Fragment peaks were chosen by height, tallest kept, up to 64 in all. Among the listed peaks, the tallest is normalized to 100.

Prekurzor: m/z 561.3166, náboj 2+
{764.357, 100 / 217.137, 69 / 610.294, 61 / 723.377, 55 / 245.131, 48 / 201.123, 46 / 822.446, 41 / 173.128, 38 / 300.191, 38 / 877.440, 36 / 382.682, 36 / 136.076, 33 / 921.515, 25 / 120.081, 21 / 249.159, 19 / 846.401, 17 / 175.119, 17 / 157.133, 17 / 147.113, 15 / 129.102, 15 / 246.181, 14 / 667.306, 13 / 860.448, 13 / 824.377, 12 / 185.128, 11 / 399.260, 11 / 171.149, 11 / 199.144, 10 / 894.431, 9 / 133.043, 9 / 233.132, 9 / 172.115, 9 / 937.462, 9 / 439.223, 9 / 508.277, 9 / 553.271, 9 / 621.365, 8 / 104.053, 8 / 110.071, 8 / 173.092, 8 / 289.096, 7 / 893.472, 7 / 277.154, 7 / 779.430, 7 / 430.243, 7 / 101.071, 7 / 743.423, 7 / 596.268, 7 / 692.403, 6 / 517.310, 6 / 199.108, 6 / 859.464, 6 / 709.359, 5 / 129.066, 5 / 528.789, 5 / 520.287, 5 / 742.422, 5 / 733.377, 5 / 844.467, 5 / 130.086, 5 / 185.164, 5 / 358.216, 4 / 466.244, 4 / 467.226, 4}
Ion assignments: 175.119 (y1); 466.244 (y4); 553.271 (y5); 610.294 (y6); 723.377 (y7); 822.446 (y8); 921.515 (y9); 201.123 (b2); 300.191 (b3); 399.260 (b4); 173.128 (a2); 136.076 (imm. Y)
Candidate: SIVVLGSGAYR
Reliability: near certain
Alternative assignments: none found
Mods: none; Calculated monoisotopic mass: 1120.6241 Da; Intensity explained: 35%; Bonds covered: 7 of 10; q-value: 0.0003; Measured neutral mass: 1120.619 Da
Further peaks fit a co-eluting peptide: AGC(cam)VNNATNSAIFDVK (3+, m/z 560.94): 129.066 (b2); 147.113 (y1); 246.181 (y2); 289.096 (b3); 508.277 (y4); 779.430 (y7); 893.472 (y8)

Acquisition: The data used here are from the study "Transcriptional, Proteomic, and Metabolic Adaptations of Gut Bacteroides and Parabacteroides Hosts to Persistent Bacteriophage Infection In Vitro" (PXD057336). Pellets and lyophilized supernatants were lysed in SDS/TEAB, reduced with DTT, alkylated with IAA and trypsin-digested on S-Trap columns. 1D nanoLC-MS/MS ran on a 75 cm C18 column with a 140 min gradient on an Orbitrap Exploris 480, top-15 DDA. Cleavage enzyme: trypsin. Instrument = Orbitrap Exploris 480; fragmentation = HCD.